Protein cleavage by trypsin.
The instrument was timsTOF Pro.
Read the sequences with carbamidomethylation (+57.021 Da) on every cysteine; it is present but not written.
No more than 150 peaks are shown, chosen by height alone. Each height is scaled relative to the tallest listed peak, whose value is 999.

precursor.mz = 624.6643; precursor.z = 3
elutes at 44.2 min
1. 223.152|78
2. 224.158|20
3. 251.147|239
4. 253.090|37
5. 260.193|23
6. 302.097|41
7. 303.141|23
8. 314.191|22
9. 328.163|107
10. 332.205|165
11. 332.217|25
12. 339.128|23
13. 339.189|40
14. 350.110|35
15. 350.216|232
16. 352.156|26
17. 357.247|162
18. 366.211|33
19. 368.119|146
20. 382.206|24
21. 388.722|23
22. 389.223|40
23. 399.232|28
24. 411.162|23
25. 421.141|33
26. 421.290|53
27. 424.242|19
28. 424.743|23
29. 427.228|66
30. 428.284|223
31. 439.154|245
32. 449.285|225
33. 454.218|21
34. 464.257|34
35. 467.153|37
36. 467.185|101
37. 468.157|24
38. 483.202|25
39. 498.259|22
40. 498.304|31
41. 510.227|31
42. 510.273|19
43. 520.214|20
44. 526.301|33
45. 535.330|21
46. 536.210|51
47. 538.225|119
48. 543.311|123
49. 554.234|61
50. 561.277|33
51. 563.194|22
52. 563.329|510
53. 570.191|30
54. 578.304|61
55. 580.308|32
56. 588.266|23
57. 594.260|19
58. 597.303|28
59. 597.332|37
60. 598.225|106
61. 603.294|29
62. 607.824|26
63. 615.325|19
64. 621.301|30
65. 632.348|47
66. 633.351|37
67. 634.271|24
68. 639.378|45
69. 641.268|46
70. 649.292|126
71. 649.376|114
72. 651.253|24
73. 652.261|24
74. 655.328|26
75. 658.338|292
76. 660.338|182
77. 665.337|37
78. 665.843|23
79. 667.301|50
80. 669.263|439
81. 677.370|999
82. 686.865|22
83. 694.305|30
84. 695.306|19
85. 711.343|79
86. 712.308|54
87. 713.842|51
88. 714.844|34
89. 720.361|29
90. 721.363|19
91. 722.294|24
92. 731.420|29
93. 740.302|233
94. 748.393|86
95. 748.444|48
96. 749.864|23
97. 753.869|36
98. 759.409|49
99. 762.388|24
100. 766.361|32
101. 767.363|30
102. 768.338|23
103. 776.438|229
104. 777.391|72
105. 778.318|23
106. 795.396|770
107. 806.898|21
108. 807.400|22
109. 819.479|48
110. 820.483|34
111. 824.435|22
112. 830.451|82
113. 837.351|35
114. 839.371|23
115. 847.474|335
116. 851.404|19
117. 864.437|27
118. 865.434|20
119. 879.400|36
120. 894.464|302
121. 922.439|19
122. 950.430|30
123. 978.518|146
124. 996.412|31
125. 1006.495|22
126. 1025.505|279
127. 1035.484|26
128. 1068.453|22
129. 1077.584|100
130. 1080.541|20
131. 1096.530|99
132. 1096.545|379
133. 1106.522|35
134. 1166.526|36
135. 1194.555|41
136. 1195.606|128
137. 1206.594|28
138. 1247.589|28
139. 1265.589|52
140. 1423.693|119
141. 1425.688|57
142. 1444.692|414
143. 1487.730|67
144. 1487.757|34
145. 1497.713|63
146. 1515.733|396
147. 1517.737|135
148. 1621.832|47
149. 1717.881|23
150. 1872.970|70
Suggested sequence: HLVVNNVAMVHDDAPLK
Conf.: 99%
Molecular formula: C82H134N24O24S
Mass error: -0.7 ppm
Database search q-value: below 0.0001
Precursor neutral mass: 1870.971 Da
Residues the ladder does not order: H1-L2, L16-K17
Interpreted peaks: a2 223.152, b2 251.147, internal HD 253.090, y2 260.193, internal DDA 302.097, internal VNN 328.163, b3-H2O 332.205, b6++ 339.189, b3 350.216, y3 357.247, internal HDD 368.119, b7++ 388.722, a4 421.290, b8++ 424.242, internal VVNN 427.228, y4 428.284, internal HDDA 439.154, b4 449.285, internal VHDD 467.185, internal MVHD 483.202, a5 535.330, y5 543.311, b5 563.329, b11++ 607.824, a6 649.376, y12++ 655.328, y6 658.338, b6-NH3 660.338, b12++ 665.337, b12++ 13C 665.843, b6 677.370, b13-H2O++ 713.842, a7 748.444, b7-NH3 759.409, b7 776.438, y7-H2O 777.391, y7 795.396, b15++ 806.898, b15++ 13C 807.400, a8 819.479, a8 13C 820.483, b8-NH3 830.451, b8 847.474, y8 894.464, b9 978.518, y9 1025.505, b10 1077.584, y10 1096.545, y11 1195.606, y13 1423.693, b13 1444.692, a14 1487.730, b14-H2O 1497.713, b14 1515.733, y15 1621.832, y16-NH3 1717.881